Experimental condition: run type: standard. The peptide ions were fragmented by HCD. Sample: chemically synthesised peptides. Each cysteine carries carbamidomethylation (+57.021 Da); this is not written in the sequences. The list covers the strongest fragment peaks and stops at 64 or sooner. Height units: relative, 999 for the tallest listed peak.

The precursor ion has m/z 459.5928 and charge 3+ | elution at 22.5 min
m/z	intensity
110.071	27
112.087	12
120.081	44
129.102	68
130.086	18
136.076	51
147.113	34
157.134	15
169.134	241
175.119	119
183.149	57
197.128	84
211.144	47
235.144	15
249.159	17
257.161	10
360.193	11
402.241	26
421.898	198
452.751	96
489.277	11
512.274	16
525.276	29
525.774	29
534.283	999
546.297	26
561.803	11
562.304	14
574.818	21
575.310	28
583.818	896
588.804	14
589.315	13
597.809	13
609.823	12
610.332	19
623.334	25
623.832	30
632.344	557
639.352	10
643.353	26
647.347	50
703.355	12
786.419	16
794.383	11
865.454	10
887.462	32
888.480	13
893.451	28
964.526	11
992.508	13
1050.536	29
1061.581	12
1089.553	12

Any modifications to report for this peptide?
No.

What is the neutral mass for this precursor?
A neutral mass of 1375.757 Da follows from (m/z − 1.00728) × 3.

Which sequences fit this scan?
LPVYTRTGSGAVR (confident, 99%)

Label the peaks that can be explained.
y10++ at 534.283 | y11++ at 583.818 | y12++ at 632.344 | PV-CO internal at 169.134 | y12+++ at 421.898 | y1+ at 175.119 | y9++ at 452.751 | PV internal at 197.128 | a2+ at 183.149 | immonium Y at 136.076 | y7+ at 647.347 | b2+ at 211.144 | y9-NH3+ at 887.462 | y12-NH3++ at 623.832 | y10-NH3++ at 525.774 | y10-NH3+ at 1050.536 | y10-H2O++ at 525.276 | y11-NH3++ at 575.310 | y4+ at 402.241 | y6+ at 546.297 | y12-H2O++ at 623.334 | y11-H2O++ at 574.818 | y8-NH3+ at 786.419 | immonium R-NH3 at 112.087 | y5+ at 489.277 | PVY internal at 360.193 | y2-NH3+ at 257.161